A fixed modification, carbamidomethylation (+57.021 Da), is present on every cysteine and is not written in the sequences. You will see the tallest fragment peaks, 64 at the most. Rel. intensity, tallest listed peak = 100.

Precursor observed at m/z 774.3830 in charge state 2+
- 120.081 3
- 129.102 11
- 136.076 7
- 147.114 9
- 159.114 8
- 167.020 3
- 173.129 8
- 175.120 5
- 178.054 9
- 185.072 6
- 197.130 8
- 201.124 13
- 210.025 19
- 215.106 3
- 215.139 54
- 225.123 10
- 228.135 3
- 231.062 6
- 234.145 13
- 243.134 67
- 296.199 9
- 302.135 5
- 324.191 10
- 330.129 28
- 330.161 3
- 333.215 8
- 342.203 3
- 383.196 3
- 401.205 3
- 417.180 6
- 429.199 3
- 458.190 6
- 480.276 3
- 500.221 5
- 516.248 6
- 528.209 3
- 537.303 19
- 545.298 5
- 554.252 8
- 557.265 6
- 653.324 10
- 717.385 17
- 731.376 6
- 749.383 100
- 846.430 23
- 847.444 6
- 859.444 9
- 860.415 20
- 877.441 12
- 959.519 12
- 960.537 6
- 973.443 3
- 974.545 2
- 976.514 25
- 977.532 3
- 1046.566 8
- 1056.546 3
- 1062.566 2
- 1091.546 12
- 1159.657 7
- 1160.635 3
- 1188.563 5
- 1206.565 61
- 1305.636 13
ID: ELVN[+0.9840]DVQPDGFVSK [99%]
Modified residues: deamidation on N4
Calculated monoisotopic mass: 1546.7515 Da
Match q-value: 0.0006
Source protein: Larval cuticle protein 3 (Lcp3, P07188)
Location: 24-37
Organism: Drosophila melanogaster
Neutral mass: 1546.751 Da
Annotation:
- 120.081 3 imm. F
- 129.102 11 y(1)-H2O
- 136.076 7 ?
- 147.114 9 y(1)
- 159.114 8 ?
- 167.020 3 ?
- 173.129 8 ?
- 175.120 5 ?
- 178.054 9 ?
- 185.072 6 ?
- 197.130 8 ?
- 201.124 13 ?
- 210.025 19 ?
- 215.106 3 ?
- 215.139 54 a(2)
- 225.123 10 b(2)-H2O
- 228.135 3 internal VQ
- 231.062 6 internal N[+0.9840]D
- 234.145 13 y(2)
- 243.134 67 b(2)
- 296.199 9 ?
- 302.135 5 ?
- 324.191 10 b(3)-H2O
- 330.129 28 internal VN[+0.9840]D
- 330.161 3 ?
- 333.215 8 y(3)
- 342.203 3 b(3)
- 383.196 3 ?
- 401.205 3 ?
- 417.180 6 internal PDGF
- 429.199 3 internal VN[+0.9840]DV
- 458.190 6 internal N[+0.9840]DVQ
- 480.276 3 y(4)
- 500.221 5 ?
- 516.248 6 internal PDGFV
- 528.209 3 ?
- 537.303 19 y(5)
- 545.298 5 ?
- 554.252 8 b(5)-H2O
- 557.265 6 ?
- 653.324 10 y(12)++
- 717.385 17 ?
- 731.376 6 y(7)-H2O
- 749.383 100 y(7)
- 846.430 23 ?
- 847.444 6 ?
- 859.444 9 y(8)-H2O
- 860.415 20 y(8)-NH3
- 877.441 12 y(8)
- 959.519 12 ?
- 960.537 6 ?
- 973.443 3 ?
- 974.545 2 ?
- 976.514 25 y(9)
- 977.532 3 ?
- 1046.566 8 ?
- 1056.546 3 ?
- 1062.566 2 ?
- 1091.546 12 y(10)
- 1159.657 7 ?
- 1160.635 3 ?
- 1188.563 5 y(11)-H2O
- 1206.565 61 y(11)
- 1305.636 13 y(12)

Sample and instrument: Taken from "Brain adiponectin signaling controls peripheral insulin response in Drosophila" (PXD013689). Source organism: Drosophila melanogaster. Sample conditions: material: whole larvae lysate; extract: anti-Myc immunoprecipitation. The peptides result from digestion with trypsin. Data acquired on Q Exactive.